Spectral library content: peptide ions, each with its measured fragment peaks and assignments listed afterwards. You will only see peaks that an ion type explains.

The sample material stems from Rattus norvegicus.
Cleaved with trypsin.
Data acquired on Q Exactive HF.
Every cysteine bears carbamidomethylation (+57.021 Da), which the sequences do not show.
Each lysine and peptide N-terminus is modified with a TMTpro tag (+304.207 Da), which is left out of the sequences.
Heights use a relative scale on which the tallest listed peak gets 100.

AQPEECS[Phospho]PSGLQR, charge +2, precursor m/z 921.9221
Peak: 175.119 / 24 y1
Peak: 305.214 / 11 cleaved tag
Peak: 348.256 / 18 a1
Peak: 376.251 / 45 b1
Peak: 473.282 / 14 y4
Peak: 476.314 / 13 a2
Peak: 504.309 / 68 b2
Peak: 657.367 / 100 y6
Peak: 730.404 / 9 b4
Peak: 859.445 / 18 b5
Peak: 886.418 / 13 y8-H3PO4
Peak: 1015.458 / 8 y9-H3PO4
Peak: 1088.498 / 27 b7-H3PO4
Peak: 1241.557 / 50 y11-H3PO4
Peak: 1369.613 / 12 y12-H3PO4
Peak: 1842.833 / 33 p
Assignment confidence: 0.99